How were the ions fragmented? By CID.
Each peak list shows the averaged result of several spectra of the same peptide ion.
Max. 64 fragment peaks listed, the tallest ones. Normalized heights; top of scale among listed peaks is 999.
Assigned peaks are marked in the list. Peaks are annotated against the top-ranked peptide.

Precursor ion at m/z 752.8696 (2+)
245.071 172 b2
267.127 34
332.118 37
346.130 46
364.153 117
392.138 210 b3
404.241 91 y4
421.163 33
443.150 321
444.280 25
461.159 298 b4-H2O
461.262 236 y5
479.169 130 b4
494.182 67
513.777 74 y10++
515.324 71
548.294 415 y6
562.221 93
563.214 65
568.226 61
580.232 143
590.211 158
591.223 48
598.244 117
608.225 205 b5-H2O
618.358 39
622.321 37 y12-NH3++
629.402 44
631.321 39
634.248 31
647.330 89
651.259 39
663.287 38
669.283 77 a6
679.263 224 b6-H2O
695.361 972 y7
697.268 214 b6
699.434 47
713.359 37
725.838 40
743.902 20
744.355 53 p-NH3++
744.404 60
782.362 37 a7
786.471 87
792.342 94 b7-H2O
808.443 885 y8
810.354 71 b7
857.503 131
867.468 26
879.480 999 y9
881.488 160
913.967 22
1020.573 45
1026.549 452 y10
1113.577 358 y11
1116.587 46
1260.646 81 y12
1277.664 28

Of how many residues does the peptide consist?
Residue count: 14.

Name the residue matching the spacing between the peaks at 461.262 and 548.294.
A gap of 87.032 fits serine (S), residue mass 87.032.

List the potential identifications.
EDFSFALFSGGLSK
Estimated confidence: very high
Alternative assignments: none in contention